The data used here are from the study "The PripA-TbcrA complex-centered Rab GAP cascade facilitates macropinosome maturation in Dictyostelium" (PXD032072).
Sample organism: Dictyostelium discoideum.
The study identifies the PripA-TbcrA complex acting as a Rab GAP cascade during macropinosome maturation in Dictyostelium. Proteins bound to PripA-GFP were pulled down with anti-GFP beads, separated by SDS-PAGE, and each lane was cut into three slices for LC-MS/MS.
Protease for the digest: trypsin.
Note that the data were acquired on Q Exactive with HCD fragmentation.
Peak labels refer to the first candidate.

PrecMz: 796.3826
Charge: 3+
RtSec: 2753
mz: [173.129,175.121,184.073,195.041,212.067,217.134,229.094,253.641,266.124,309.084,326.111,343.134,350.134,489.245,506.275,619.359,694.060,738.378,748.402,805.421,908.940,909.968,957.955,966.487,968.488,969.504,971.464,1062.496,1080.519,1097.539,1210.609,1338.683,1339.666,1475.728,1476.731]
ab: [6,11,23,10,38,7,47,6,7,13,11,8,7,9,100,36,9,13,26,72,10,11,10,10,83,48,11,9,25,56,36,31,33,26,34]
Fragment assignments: {"y1 +R": 175.121, "y4 +PFS": 506.275, "y4 2+": 253.641, "y5 +L": 619.359, "y6 +E": 748.402, "y7 +G": 805.421, "y8 +Y": 968.488, "y9 +E": 1097.539, "y10 +L": 1210.609, "y11 +Q": 1338.683, "y12 +H": 1475.728, "y12 2+": 738.378, "y15 2+ +NNI": 908.940, "b2 +NN": 229.094, "b3 +N": 343.134, "y4-NH3": 489.245, "y9-NH3": 1080.519, "b2-NH3": 212.067, "b3-NH3": 326.111, "int. HQ": 266.124, "int. EYG": 350.134, "y12 M+1": 1476.731}
Best candidate: NNNNNNNIHQLEYGELPFSR, probability 99%
Calculated mass: 2386.1050 Da
Error: +8.8 ppm
Backbone bonds with an ion: 13 of 19
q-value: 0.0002
From protein: RBR-type E3 ubiquitin transferase (DDB_G0286289, Q54LZ6)
Position in protein: 15-34
Measured neutral mass: 2386.126 Da
Stretches of unproven order: N6-I8, P17-S19